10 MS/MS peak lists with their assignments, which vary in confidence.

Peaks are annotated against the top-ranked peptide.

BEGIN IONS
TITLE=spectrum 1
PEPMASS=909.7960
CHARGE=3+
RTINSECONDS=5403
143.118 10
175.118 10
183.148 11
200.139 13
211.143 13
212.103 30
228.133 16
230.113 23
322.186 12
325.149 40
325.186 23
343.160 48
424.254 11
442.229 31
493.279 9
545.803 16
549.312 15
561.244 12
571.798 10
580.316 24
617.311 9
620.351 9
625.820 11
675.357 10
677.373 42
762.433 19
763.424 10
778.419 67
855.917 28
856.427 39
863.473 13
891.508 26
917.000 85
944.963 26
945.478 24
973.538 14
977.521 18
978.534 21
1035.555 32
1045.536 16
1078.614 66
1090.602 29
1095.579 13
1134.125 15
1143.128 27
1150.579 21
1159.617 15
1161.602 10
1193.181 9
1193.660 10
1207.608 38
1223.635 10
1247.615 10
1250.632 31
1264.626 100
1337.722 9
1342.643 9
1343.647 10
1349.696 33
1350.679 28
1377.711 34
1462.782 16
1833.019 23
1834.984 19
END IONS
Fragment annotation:
ion	m/z
y1	175.118
y2	322.186
y4	549.312
y5	620.351
y6	677.373
y7	778.419
y8	891.508
y9	978.534
y10	1035.555
y11	1150.579
y12	1207.608
y13	1264.626
y14	1377.711
b2	228.133
b7	762.433
b8	863.473
b9	977.521
b10	1090.602
b10++	545.803
b11	1250.632
b11++	625.820
b12	1349.696
b12++	675.357
b13	1462.782
y13-NH3	1247.615
b11-NH3++	617.311
a2	200.139
TGA-H2O internal	212.103
TGA internal	230.113
IGGD internal	343.160
Shortlist:
1) NLVQHGITNLC[+57.0215]VIGGDGSLTGANIFR at M+1, highly likely, 90%
Calculated mass: 2725.3970 Da

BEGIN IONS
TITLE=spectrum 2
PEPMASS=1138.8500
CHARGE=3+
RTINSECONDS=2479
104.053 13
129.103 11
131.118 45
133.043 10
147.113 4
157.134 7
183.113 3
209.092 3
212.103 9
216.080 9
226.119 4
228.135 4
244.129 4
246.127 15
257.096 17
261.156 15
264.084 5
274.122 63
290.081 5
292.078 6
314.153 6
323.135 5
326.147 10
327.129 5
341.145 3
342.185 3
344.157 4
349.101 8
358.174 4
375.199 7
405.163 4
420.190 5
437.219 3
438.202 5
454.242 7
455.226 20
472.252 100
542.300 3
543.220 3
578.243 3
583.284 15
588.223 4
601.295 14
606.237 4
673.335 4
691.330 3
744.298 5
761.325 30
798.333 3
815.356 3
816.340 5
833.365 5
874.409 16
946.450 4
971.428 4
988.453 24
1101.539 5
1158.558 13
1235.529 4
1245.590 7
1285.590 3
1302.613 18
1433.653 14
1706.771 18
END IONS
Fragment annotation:
ion	m/z
y1	147.113
y2	261.156
y3	375.199
y4	472.252
y5	601.295
y6	761.325
y7	874.409
y8	988.453
y9	1101.539
y10	1158.558
y11	1245.590
y12	1302.613
y1-H2O	129.103
y2-NH3	244.129
y3-NH3	358.174
y4-H2O	454.242
y4-NH3	455.226
y5-H2O	583.284
y6-NH3	744.298
y8-NH3	971.428
y12-NH3	1285.590
PN internal	212.103
APG internal	226.119
LN internal	228.135
LC[+57.0215]-CO internal	246.127
LC[+57.0215] internal	274.122
C[+57.0215]E internal	290.081
EPN-H2O internal	323.135
PNN internal	326.147
EPN internal	341.145
imm. M	104.053
imm. C(cam)	133.043
Shortlist:
1) SEGC[+57.0215]APGSKKDSSLC[+57.0215]KLC[+57.0215]M[+15.9949]GSGLNLC[+57.0215]EPNNK, more likely than not, 80%
2) SEGC[+57.0215]AP[+15.9949]GSKKDSSLC[+57.0215]KLC[+57.0215]MGSGLNLC[+57.0215]EPNNK, less likely, 10%
Too few site-determining ions to place the modification firmly.

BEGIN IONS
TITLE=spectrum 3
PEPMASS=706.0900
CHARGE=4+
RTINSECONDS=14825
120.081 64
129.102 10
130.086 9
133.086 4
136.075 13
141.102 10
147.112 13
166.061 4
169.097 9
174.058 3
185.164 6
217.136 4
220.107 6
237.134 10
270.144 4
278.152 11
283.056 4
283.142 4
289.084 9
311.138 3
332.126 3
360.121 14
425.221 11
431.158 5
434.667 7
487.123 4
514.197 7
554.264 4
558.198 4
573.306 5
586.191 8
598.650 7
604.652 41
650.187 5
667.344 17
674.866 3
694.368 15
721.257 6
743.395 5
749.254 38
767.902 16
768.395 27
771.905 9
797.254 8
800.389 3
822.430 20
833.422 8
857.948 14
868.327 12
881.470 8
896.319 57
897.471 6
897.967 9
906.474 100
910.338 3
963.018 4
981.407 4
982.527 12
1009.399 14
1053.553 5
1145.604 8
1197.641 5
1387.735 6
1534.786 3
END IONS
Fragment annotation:
ion	m/z
y1	147.112
y2	278.152
y3	425.221
y4	554.264
y5	667.344
y11++	674.866
y12++	743.395
y13++	771.905
y14++	822.430
y1-H2O	129.102
y1-NH3	130.086
imm. F	120.081
imm. Y	136.075
Shortlist:
1) HC[+57.0215]C[+57.0215]LYFISPTGHSLRPLDLEFMK, highly likely, 90%
Calculated mass: 2820.3550 Da

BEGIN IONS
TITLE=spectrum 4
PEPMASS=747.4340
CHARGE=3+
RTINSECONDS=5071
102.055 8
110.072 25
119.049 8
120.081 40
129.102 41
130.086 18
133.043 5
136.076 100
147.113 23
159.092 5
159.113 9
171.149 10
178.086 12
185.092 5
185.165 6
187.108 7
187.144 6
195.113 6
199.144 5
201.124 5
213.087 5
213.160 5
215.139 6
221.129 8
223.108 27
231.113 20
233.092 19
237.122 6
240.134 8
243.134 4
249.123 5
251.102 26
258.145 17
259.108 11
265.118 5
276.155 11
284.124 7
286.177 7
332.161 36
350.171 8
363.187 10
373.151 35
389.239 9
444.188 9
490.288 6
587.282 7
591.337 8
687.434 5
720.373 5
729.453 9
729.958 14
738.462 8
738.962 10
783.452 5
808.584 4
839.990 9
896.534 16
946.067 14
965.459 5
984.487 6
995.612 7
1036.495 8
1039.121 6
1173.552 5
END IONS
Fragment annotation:
ion	m/z
y1	147.113
y2	276.155
y3	389.239
y4	490.288
y5	591.337
y6	720.373
y8	984.487
y13++	783.452
y14++	839.990
y15++	896.534
y16++	946.067
y18++	1039.121
b2	251.102
b3	350.171
y1-H2O	129.102
y1-NH3	130.086
y2-H2O	258.145
b2-H2O	233.092
b3-H2O	332.161
a2	223.108
SV-CO internal	159.113
VV-CO internal	171.149
VL-CO internal	185.165
SV internal	187.108
TL-CO internal	187.144
VV internal	199.144
VL internal	213.160
TL internal	215.139
TY-CO internal	237.122
LE internal	243.134
TY internal	265.118
SVV internal	286.177
imm. E	102.055
imm. Y	136.076
Shortlist:
1) YSVVLLLRLAKTYETTLEK, almost certain, 99%
Calculated mass: 2239.2828 Da

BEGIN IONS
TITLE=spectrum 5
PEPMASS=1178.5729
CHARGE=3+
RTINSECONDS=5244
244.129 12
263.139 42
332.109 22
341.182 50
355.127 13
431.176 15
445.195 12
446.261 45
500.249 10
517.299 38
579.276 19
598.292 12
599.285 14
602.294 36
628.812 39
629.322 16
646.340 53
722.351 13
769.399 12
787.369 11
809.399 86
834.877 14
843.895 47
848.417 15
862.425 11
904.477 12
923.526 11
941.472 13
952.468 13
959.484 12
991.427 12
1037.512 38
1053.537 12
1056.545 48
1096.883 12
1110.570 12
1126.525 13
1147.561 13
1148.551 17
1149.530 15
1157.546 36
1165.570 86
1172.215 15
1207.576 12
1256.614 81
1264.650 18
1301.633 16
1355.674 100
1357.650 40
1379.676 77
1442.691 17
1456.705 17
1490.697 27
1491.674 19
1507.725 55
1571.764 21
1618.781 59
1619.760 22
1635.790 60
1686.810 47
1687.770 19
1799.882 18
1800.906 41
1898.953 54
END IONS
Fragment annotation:
ion	m/z
y4	446.261
y5	517.299
y6	646.340
y7	809.399
y9	1037.512
y10	1165.570
y11	1264.650
y12	1379.676
y13	1507.725
y14	1635.790
b10	1157.546
b10++	579.276
b11	1256.614
b11++	628.812
b12	1355.674
b13	1442.691
b14	1571.764
b15	1686.810
b15++	843.895
b16	1799.882
b17	1898.953
y6-NH3	629.322
y8-H2O	904.477
y10-H2O	1147.561
y10-NH3	1148.551
y13-NH3	1490.697
y14-NH3	1618.781
b15-H2O++	834.877
b17-NH3++	941.472
b20-H2O++	1126.525
SED internal	332.109
VSED internal	431.176
SEDL internal	445.195
Shortlist:
1) LLQGTREEDDVVSEDLVQQDVQDLYEAGELK, almost certain, 99%
Calculated mass: 3532.7057 Da

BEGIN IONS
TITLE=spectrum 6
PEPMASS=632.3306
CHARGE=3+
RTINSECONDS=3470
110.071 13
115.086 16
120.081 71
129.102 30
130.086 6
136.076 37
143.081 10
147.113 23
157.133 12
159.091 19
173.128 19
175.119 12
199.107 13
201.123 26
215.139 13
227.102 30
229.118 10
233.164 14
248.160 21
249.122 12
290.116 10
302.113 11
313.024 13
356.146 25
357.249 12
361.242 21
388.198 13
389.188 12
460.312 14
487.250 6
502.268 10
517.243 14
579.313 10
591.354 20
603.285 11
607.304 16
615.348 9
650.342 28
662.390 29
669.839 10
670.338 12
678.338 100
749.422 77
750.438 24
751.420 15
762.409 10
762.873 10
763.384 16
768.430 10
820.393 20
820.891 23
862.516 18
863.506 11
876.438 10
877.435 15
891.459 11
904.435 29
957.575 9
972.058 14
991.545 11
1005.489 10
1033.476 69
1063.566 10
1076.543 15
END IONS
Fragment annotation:
ion	m/z
y1	147.113
y2	248.160
y3	361.242
y4	460.312
y5	591.354
y6	662.390
y7	749.422
y8	862.516
y9	991.545
b5	607.304
b6	678.338
b7++	388.198
b8	904.435
b9	1033.476
b9++	517.243
y1-H2O	129.102
y1-NH3	130.086
a5	579.313
a8	876.438
a9	1005.489
IS-CO internal	173.128
PE-CO internal	199.107
IS internal	201.123
LT internal	215.139
PE internal	227.102
TF internal	249.122
SAM internal	290.116
PEE internal	356.146
imm. F	120.081
Shortlist:
1) Q[+0.9840]TKTFAPEEISAMVLTK, almost certain, 99%
Calculated mass: 1893.9758 Da

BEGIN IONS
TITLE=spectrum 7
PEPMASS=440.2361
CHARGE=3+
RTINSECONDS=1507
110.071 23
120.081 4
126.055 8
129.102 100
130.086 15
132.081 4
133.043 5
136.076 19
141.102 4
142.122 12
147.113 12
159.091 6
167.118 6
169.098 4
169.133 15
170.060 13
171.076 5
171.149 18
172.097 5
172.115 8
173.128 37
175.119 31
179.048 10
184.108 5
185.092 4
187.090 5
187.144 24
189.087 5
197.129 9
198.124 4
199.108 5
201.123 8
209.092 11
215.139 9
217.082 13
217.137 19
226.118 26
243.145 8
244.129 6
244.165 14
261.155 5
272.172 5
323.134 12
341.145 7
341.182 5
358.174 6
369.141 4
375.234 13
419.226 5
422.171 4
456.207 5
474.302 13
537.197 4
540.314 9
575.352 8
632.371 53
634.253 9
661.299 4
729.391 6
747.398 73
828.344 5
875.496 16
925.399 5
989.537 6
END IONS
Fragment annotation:
ion	m/z
y1	175.119
y3	375.234
y4	474.302
y5	575.352
y6	632.371
y7	747.398
y8	875.496
y9	989.537
b2	215.139
y7-H2O	729.391
b2-H2O	197.129
a2	187.144
DNK internal	358.174
Shortlist:
1) ITDNKDGTVTVR, almost certain, 99%
Calculated mass: 1317.6888 Da

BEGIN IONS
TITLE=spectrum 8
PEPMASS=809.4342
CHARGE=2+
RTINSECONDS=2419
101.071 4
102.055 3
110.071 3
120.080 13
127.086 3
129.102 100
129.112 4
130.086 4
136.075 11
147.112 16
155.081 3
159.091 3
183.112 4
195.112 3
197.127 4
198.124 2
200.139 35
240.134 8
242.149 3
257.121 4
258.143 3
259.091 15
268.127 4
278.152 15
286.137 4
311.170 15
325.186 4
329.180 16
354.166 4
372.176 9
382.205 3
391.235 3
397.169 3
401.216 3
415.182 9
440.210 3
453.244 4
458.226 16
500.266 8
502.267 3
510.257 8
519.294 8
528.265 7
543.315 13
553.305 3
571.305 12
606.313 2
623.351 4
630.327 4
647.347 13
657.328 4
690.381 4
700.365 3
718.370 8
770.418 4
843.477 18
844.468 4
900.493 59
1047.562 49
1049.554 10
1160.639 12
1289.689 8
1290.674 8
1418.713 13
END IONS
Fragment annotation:
ion	m/z
y1	147.112
y2	278.152
y3	391.235
y4	519.294
y5	647.347
y7	843.477
y8	900.493
y9	1047.562
y10	1160.639
y11	1289.689
y12	1418.713
b2	200.139
b3	329.180
b4	458.226
b5	571.305
b6	718.370
y1-H2O	129.102
y1-NH3	130.086
y4-NH3	502.267
y5-NH3	630.327
b2-NH3	183.112
b3-H2O	311.170
b4-H2O	440.210
b6-H2O	700.365
a5	543.315
a6	690.381
GP-CO internal	127.086
GP internal	155.081
PV internal	197.127
KE-H2O internal	240.134
QI internal	242.149
QQ internal	257.121
KE internal	258.143
EE internal	259.091
PVQ internal	325.186
EEI-H2O internal	354.166
EEI internal	372.176
GPVQ internal	382.205
FGPV internal	401.216
PVQQ internal	453.244
KEEI internal	500.266
imm. Q	101.071
imm. E	102.055
imm. F	120.080
Shortlist:
1) AKEEIFGPVQQIMK, almost certain, 99%
Calculated mass: 1616.8596 Da

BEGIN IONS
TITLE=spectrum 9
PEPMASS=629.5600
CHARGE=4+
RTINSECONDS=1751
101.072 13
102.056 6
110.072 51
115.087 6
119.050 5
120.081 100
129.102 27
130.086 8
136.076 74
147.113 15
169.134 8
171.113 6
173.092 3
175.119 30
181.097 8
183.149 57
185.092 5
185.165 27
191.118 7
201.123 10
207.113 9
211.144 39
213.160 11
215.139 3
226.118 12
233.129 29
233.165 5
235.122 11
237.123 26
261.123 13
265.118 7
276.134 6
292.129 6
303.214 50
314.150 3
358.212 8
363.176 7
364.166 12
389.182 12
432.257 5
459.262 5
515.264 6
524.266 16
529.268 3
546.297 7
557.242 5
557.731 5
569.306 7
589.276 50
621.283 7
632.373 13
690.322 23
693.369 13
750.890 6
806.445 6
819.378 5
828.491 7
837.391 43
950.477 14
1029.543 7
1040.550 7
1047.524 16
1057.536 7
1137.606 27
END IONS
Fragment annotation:
ion	m/z
y1	175.119
y2	303.214
y4	546.297
y5	693.369
y6	806.445
y8	1040.550
y9	1137.606
y9++	569.306
b2	261.123
y4-NH3	529.268
a2	233.129
PQH internal	363.176
PYQ internal	389.182
imm. Q	101.072
imm. H	110.072
imm. F	120.081
imm. Y	136.076
Shortlist:
1) YPYQSFQTPQHPSFLFQDKR at M+1, more likely than not, 80%
2) YPYQSFQTPQ[+0.9840]HPSFLFQDKR, less likely, 5%

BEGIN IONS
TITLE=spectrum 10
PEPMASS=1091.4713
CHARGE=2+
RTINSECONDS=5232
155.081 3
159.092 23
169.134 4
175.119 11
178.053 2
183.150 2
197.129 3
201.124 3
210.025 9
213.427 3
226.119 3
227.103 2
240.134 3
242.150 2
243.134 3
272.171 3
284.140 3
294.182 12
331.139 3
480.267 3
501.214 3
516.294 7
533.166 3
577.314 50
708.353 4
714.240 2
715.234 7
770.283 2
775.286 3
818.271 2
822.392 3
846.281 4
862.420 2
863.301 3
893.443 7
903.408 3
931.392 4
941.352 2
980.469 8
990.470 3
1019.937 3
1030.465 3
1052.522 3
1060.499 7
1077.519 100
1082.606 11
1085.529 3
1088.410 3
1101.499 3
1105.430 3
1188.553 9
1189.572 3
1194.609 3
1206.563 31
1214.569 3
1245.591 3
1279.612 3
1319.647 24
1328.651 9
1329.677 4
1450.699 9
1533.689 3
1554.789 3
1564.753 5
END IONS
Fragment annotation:
ion	m/z
y2	294.182
y3	480.267
y4	577.314
y5	708.353
y6	822.392
y7	893.443
y8	980.469
y9	1077.519
y10	1206.563
y11	1319.647
y12	1450.699
y13	1564.753
b3	331.139
b8	863.301
b10	1105.430
y9-NH3	1060.499
y10-H2O	1188.553
b7-H2O	714.240
b7-NH3	715.234
b8-NH3	846.281
b10-NH3	1088.410
EP internal	227.103
LE internal	243.134
PW internal	284.140
PSANM internal	501.214
imm. W	159.092
Shortlist:
1) SGWN[+0.9840]GDNMLEPSANMPWFK, almost certain, 98%
Calculated mass: 2180.9296 Da

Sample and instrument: Species sampled: Homo sapiens. The technique used to fragment the peptides was HCD.